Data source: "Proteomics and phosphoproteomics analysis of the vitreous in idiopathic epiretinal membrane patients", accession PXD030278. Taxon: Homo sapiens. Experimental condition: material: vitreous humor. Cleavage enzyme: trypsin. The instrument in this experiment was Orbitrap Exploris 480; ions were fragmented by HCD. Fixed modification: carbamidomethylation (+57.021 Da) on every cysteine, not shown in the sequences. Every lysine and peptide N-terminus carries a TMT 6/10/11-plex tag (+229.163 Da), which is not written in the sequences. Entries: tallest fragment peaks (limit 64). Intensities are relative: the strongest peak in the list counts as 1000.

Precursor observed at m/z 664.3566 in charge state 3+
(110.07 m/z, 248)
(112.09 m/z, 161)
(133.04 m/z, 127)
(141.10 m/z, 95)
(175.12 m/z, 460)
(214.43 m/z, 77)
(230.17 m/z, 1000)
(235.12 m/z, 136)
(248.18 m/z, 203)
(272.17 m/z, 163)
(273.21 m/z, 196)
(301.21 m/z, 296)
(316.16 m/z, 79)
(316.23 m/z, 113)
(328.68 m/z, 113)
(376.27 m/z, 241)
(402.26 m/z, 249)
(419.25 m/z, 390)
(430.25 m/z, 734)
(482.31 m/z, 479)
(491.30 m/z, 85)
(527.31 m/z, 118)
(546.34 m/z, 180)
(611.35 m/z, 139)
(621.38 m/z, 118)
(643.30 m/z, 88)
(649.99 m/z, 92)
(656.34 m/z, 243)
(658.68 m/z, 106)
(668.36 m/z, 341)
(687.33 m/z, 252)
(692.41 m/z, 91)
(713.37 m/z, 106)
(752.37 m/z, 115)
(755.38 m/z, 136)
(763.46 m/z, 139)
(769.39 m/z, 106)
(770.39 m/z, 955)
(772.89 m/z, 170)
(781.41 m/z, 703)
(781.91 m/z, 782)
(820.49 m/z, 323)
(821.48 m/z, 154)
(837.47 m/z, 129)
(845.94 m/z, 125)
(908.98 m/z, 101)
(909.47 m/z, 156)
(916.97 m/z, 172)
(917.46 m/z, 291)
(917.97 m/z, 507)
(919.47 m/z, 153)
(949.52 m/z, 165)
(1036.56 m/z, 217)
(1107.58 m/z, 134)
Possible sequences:
1) AEPEGGPASEGAARPLPR	99%
Calculated mass: 1990.0435 Da; Mass error: +2.2 ppm; Matched intensity: 71%; Bond coverage: 9 of 17; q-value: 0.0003; Protein match: Macrophage colony-stimulating factor 1 (CSF1, P09603); Taxon: Homo sapiens; Observed mass: 1990.048 Da; Specificity: one end was not made by the enzyme
Identified fragments:
(110.07 m/z, 248) (none)
(112.09 m/z, 161) (immonium R-NH3)
(133.04 m/z, 127) (none)
(141.10 m/z, 95) (none)
(175.12 m/z, 460) (y1)
(214.43 m/z, 77) (none)
(230.17 m/z, 1000) (cleaved tag)
(235.12 m/z, 136) (none)
(248.18 m/z, 203) (none)
(272.17 m/z, 163) (y2)
(273.21 m/z, 196) (a1)
(301.21 m/z, 296) (b1)
(316.16 m/z, 79) (none)
(316.23 m/z, 113) (none)
(328.68 m/z, 113) (none)
(376.27 m/z, 241) (none)
(402.26 m/z, 249) (a2)
(419.25 m/z, 390) (y8(2+))
(430.25 m/z, 734) (b2)
(482.31 m/z, 479) (y4)
(491.30 m/z, 85) (none)
(527.31 m/z, 118) (none)
(546.34 m/z, 180) (none)
(611.35 m/z, 139) (none)
(621.38 m/z, 118) (y5-NH3)
(643.30 m/z, 88) (none)
(649.99 m/z, 92) (none)
(656.34 m/z, 243) (b4)
(658.68 m/z, 106) (prec-NH3(3+))
(668.36 m/z, 341) (y14(2+))
(687.33 m/z, 252) (none)
(692.41 m/z, 91) (y6-NH3)
(713.37 m/z, 106) (b5)
(752.37 m/z, 115) (b6-H2O)
(755.38 m/z, 136) (b14(2+))
(763.46 m/z, 139) (y7-NH3)
(769.39 m/z, 106) (none)
(770.39 m/z, 955) (b6)
(772.89 m/z, 170) (y16-NH3(2+))
(781.41 m/z, 703) (y16(2+))
(781.91 m/z, 782) (y16(2+) M+1)
(820.49 m/z, 323) (y8-NH3)
(821.48 m/z, 154) (none)
(837.47 m/z, 129) (none)
(845.94 m/z, 125) (y17(2+))
(908.98 m/z, 101) (b17(2+))
(909.47 m/z, 156) (b17(2+) M+1)
(916.97 m/z, 172) (none)
(917.46 m/z, 291) (none)
(917.97 m/z, 507) (none)
(919.47 m/z, 153) (none)
(949.52 m/z, 165) (y9-NH3)
(1036.56 m/z, 217) (y10-NH3)
(1107.58 m/z, 134) (y11-NH3)